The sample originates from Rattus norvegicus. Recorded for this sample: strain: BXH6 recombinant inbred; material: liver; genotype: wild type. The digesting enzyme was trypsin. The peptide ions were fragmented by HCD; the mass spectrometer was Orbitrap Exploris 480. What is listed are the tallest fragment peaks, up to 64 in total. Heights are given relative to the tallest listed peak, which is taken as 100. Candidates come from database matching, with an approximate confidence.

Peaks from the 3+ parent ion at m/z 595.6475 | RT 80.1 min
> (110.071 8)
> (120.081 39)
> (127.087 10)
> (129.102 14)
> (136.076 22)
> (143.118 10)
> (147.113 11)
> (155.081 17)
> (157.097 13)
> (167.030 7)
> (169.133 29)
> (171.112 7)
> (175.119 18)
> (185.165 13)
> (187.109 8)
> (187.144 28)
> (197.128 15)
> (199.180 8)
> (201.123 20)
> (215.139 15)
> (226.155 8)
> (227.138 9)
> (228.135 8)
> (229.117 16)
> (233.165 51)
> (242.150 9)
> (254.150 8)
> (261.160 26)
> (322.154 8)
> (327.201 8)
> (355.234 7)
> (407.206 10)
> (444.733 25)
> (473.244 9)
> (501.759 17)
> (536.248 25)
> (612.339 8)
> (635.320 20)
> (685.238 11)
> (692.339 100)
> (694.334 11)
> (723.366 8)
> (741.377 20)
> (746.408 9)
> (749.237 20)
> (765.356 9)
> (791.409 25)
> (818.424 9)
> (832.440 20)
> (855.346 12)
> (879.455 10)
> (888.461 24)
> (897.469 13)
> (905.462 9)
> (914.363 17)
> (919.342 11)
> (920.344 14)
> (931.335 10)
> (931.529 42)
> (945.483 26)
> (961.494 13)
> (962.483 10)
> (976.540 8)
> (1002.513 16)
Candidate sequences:
1. QLLQEEVGPVGVETMR	very high
PTMs: none
Molecular formula: C76H129N21O26S
Mass error: +3.8 ppm
Share of listed intensity explained: 34%
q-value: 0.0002
Organism: Rattus norvegicus
Observed mass: 1783.921 Da
Matched peaks:
> (110.071 8) [?]
> (120.081 39) [?]
> (127.087 10) [?]
> (129.102 14) [?]
> (136.076 22) [?]
> (143.118 10) [?]
> (147.113 11) [?]
> (155.081 17) [?]
> (157.097 13) [?]
> (167.030 7) [?]
> (169.133 29) [?]
> (171.112 7) [?]
> (175.119 18) [y1]
> (185.165 13) [?]
> (187.109 8) [?]
> (187.144 28) [?]
> (197.128 15) [?]
> (199.180 8) [?]
> (201.123 20) [?]
> (215.139 15) [?]
> (226.155 8) [?]
> (227.138 9) [?]
> (228.135 8) [?]
> (229.117 16) [?]
> (233.165 51) [?]
> (242.150 9) [b2]
> (254.150 8) [internal-VGP]
> (261.160 26) [?]
> (322.154 8) [?]
> (327.201 8) [?]
> (355.234 7) [b3]
> (407.206 10) [y3]
> (444.733 25) [y8^2]
> (473.244 9) [y9^2]
> (501.759 17) [?]
> (536.248 25) [y4]
> (612.339 8) [b5]
> (635.320 20) [y5]
> (685.238 11) [?]
> (692.339 100) [y6]
> (694.334 11) [?]
> (723.366 8) [b6-18]
> (741.377 20) [b6]
> (746.408 9) [?]
> (749.237 20) [?]
> (765.356 9) [?]
> (791.409 25) [y7]
> (818.424 9) [?]
> (832.440 20) [?]
> (855.346 12) [?]
> (879.455 10) [b8-18]
> (888.461 24) [y8]
> (897.469 13) [b8]
> (905.462 9) [?]
> (914.363 17) [?]
> (919.342 11) [?]
> (920.344 14) [?]
> (931.335 10) [?]
> (931.529 42) [?]
> (945.483 26) [y9]
> (961.494 13) [?]
> (962.483 10) [?]
> (976.540 8) [?]
> (1002.513 16) [?]